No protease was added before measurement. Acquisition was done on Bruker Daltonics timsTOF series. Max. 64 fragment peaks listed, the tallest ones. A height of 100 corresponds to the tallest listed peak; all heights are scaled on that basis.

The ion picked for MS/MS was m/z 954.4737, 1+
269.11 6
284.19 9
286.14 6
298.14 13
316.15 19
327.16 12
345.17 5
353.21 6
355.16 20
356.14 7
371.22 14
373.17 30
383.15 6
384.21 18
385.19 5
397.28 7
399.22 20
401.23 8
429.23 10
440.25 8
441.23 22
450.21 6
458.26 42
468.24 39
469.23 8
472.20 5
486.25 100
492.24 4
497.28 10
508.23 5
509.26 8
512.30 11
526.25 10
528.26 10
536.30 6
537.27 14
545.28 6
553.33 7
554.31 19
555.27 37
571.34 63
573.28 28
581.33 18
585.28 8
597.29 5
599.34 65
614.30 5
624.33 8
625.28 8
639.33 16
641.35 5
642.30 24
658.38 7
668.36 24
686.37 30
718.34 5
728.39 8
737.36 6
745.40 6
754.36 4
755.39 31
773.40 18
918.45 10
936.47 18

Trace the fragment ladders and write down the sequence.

The precursor has m/z 954.4737 and charge 1+, which gives a neutral mass of 953.466 Da.

The y series is read from the C-terminus and starts from water plus a proton (19.018):
y2 269.11: +250.09 = tentatively C + F, or S + Y, order unknown
y3 356.14: +87.03 = S
y4 469.23: +113.09 = L/I
y5 526.25: +57.02 = G
y6 639.33: +113.08 = L/I
y7 754.36: +115.03 = D
What remains between the final y ion and the whole peptide (MH+)? 200.11 = tentatively L/I + S, or T + V, order unknown

b series (read from the N-terminus; start 1.007, a proton):
b ion 316.15: +315.14 = an unresolved gap
b ion 429.23: +113.08 = L/I
b ion 486.25: +57.02 = G
b ion 599.34: +113.09 = L/I
b ion 686.37: +87.03 = S
b ion 773.40: +87.03 = S
Remaining mass between the last b ion and MH+ - H2O: 163.06 = Y

These steps get as far as {200.11}DLGLSSY, leaving the gaps open. Any L could be I.

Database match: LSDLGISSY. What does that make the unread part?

LS accounts for the 200.11 gap (calc. 200.116).
The whole peptide comes to 953.471 Da, against 953.466 measured.

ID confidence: 0.95
Peak identities: 269.11 (y2) | 356.14 (y3) | 469.23 (y4) | 526.25 (y5) | 639.33 (y6) | 754.36 (y7) | 316.15 (b3) | 429.23 (b4) | 486.25 (b5) | 599.34 (b6) | 686.37 (b7) | 773.40 (b8) | 508.23 (y5-H2O) | 468.24 (b5-H2O) | 581.33 (b6-H2O) | 668.36 (b7-H2O) | 755.39 (b8-H2O) | 401.23 (a4) | 458.26 (a5) | 571.34 (a6) | 658.38 (a7) | 745.40 (a8) | 936.47 (precursor-H2O) | 284.19 (internal LGI) | 286.14 (internal DLG) | 345.17 (internal GISS) | 371.22 (internal LGIS) | 373.17 (internal SDLG) | 399.22 (internal DLGI)